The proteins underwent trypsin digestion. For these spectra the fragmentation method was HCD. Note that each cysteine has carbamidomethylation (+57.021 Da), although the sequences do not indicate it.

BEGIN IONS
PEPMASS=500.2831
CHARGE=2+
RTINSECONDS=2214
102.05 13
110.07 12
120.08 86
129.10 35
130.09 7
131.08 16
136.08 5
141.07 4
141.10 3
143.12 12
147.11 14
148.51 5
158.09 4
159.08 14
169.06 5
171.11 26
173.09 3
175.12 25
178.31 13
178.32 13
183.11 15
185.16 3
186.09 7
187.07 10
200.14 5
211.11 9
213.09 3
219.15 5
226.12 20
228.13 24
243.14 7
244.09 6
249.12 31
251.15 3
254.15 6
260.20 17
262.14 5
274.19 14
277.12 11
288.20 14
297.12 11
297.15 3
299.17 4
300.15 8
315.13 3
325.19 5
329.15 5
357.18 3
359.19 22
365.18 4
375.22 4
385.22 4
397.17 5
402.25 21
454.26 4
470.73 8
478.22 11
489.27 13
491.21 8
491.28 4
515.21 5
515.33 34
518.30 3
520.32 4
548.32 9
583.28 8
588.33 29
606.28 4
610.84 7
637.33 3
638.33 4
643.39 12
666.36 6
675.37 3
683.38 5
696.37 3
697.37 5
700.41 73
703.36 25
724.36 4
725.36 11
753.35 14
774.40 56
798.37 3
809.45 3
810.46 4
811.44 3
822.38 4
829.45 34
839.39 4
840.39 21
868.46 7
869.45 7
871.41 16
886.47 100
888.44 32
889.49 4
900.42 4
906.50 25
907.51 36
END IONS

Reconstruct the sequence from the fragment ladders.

Precursor record: m/z 500.2831 | charge 2+ | neutral mass 998.552 Da.

y series, read from the C-terminus, beginning at water plus a proton (19.018):
y1 175.12: +156.10 = R
y2 274.19: +99.07 = V
y3 402.25: +128.06 = Q
y4 515.33: +113.08 = L/I
y5 643.39: +128.06 = Q
y6 700.41: +57.02 = G
y7 829.45: +129.04 = E
y8 886.47: +57.02 = G
MH+ - last y ion: 113.09 = L/I

For the b series, read from the N-terminus and start from a proton (1.007):
b2 171.11: +170.10 = perhaps A + V, or G + L/I (order unknown)
b3 300.15: +129.04 = E
b4 357.18: +57.03 = G

Sequence matched: LGEGQLQVR (theoretical mass 998.551 Da). The mass differences alone cannot distinguish L from I.

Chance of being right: 99%
Peaks accounted for:
886.47 y8
700.41 y6
829.45 y7
515.33 y4
171.11 b2
175.12 y1
402.25 y3
274.19 y2
102.05 immonium E
143.12 a2
643.39 y5
297.12 internal EGQ-H2O
300.15 b3
869.45 y8-NH3
868.46 y8-H2O
244.09 internal GEG
683.38 y6-NH3
385.22 y3-NH3
158.09 y1-NH3
491.28 parent-H2O++
315.13 internal EGQ
811.44 y7-H2O
357.18 b4
Likely co-fragmented peptide: LNADVNDLK, charge 2, m/z 501.27; its peaks: y1 147.11, b2 228.13, y2 260.20, b3 299.17, y3 375.22, y4 489.27, y5 588.33, y6 703.36, y7 774.40, y8 888.44